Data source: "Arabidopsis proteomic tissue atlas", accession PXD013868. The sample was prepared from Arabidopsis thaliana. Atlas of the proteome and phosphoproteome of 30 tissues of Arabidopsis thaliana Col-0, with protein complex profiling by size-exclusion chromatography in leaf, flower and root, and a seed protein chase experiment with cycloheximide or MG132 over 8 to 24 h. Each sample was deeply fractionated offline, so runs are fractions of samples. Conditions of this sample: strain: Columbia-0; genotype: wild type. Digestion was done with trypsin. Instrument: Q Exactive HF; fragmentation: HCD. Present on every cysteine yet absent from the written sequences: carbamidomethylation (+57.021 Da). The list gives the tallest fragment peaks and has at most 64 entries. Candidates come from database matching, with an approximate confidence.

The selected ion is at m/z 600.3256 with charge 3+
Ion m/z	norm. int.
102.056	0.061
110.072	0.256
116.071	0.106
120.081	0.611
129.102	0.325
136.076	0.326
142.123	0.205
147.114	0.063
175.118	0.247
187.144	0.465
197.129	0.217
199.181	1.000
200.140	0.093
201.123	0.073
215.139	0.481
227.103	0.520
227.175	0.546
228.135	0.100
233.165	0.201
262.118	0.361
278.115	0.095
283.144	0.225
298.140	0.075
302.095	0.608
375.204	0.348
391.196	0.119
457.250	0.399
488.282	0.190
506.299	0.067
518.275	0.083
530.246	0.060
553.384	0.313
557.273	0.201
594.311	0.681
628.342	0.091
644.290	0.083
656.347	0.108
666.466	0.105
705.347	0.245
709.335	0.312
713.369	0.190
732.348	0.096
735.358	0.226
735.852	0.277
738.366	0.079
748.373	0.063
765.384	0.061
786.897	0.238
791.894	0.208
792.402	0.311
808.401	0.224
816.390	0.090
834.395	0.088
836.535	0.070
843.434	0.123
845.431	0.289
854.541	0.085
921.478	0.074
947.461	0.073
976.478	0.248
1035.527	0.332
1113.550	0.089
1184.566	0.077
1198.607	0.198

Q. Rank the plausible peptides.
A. ILFNLYNLVDHPNAR, 99%

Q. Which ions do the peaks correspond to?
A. a2 = 199.181 | y5 = 594.311 | immonium F = 120.081 | b2 = 227.175 | y4 = 457.250 | internal FN = 262.118 | internal LFN = 375.204 | y9 = 1035.527 | immonium Y = 136.076 | y6 = 709.335 | immonium H = 110.072 | y1 = 175.118 | y13²⁺ = 786.897 | y7 = 808.401 | y10 = 1198.607 | b4 = 488.282 | y12²⁺ = 713.369 | y14²⁺ = 843.434 | internal NLY = 391.196 | y11²⁺ = 656.347 | internal NL = 228.135 | internal YN = 278.115 | internal NL-CO = 200.140 | y9²⁺ = 518.275 | y8 = 921.478
Further peaks fit a co-eluting peptide: ITIGVEAHMLEDALER, charge 3, m/z 599.65; its peaks: b2 = 215.139 | y6 = 732.348 | y7 = 845.431 | y8 = 976.478 | y10 = 1184.566